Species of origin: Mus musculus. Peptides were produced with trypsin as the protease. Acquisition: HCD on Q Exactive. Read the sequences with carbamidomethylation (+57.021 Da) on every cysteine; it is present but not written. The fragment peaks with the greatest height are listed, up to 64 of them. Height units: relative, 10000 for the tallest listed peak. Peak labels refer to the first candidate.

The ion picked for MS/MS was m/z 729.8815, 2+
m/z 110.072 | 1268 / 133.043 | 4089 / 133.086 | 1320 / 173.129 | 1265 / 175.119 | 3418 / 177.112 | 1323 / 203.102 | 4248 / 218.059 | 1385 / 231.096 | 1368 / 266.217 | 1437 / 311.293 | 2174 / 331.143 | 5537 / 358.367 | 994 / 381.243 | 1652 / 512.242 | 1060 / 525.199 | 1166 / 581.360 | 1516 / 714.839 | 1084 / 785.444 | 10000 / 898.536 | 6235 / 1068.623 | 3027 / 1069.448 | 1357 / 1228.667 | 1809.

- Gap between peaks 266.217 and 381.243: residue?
  The residue matching the gap of 115.026 is aspartate (D), residue mass 115.027.

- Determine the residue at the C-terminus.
  Lysine, K.

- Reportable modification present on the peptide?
  Yes. The peptide carries the following: a heavy SILAC label on K13.

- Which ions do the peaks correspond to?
  785.444 is y(7); 898.536 is y(8); 331.143 is CGL internal; 203.102 is a(2); 133.043 is imm. C(cam); 1068.623 is y(10); 1228.667 is y(11); 381.243 is y(3); 581.360 is y(5); 266.217 is y(2); 218.059 is CG internal; 231.096 is b(2)

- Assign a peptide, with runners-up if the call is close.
  TECGLLGFVTDLK[Label:13C(6)] 0.99

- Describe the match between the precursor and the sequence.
  The calculated value is m/z 729.8838, and the resulting error is -3.2 ppm.

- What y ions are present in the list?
  y2, y3, y5, y7, y8, y10 and y11.

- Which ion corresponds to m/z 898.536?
  Peak at m/z 898.536, assigned y(8): the last 8 residues (LGFVTDLK), charge 1+.

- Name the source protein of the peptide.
  Plasma membrane calcium-transporting ATPase 4 (Atp2b4, Q6Q477), residues 536 to 548.